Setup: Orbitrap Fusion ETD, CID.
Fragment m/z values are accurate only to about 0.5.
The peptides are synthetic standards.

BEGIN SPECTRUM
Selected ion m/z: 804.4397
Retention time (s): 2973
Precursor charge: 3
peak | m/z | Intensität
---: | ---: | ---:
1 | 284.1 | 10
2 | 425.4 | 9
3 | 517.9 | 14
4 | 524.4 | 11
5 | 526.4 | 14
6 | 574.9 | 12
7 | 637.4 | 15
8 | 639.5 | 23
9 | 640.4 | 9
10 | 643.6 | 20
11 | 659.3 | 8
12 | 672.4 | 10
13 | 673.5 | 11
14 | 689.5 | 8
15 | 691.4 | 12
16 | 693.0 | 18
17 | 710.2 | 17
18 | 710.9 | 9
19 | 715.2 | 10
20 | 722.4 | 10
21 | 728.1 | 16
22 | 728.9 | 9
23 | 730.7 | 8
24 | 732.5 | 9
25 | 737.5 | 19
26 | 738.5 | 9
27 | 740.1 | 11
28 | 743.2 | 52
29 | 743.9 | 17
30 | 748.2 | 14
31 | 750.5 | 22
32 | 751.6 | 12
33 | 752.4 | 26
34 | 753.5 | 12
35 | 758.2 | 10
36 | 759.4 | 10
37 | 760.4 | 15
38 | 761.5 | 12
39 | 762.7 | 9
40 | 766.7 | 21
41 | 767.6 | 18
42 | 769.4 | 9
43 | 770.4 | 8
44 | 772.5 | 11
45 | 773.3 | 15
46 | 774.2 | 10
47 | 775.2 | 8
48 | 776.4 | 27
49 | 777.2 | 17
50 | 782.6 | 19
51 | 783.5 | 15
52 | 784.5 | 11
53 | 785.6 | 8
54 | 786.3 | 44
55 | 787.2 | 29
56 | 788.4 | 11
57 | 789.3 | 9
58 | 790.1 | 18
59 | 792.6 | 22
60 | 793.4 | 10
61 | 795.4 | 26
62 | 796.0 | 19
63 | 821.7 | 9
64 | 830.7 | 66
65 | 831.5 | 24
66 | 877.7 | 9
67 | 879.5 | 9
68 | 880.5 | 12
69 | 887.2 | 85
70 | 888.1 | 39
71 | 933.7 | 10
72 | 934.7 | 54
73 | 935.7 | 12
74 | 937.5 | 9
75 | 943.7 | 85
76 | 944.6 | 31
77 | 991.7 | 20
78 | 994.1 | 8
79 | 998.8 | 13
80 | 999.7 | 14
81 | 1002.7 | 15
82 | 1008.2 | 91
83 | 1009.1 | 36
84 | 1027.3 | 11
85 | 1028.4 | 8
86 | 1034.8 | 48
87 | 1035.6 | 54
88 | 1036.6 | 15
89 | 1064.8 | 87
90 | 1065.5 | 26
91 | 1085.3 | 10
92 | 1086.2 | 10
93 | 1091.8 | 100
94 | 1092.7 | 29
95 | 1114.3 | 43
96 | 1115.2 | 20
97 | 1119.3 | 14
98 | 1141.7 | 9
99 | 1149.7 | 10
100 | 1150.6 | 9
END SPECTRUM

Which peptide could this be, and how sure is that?
IAVLELIC[+57.0215]DVHNPGQDLVIHR
Confidence in the match: fairly confident
Other contenders: none in contention

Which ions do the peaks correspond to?
1008.2 = y17²⁺ | 1064.8 = y18²⁺ | 887.2 = y15²⁺ | 943.7 = y16²⁺ | 830.7 = y14²⁺ or b15²⁺ | 743.2 = y19³⁺ | 1034.8 = y9 | 1114.3 = y19²⁺ | 752.4 = y6 or b7 | 639.5 = b6 | 750.5 = y13²⁺ | 766.7 = b14²⁺ | 643.6 = y11²⁺ | 693.0 = y12²⁺ | 637.4 = y5 | 1119.3 = b20²⁺ | 526.4 = b5 | 574.9 = y10²⁺ | 880.5 = y7 | 524.4 = y4 | 284.1 = b3 | 1149.7 = y20²⁺ | 425.4 = y3 | 640.4 = b6 iso1 | 937.5 = y8 | 689.5 = b12²⁺ | 994.1 = b18²⁺

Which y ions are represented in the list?
y3, y4, y5, y7, y8, y9, y10, y11, y12, y13, y15, y16, y17, y18, y19 and y20.

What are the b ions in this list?
b3, b5, b6, b12, b14, b18 and b20.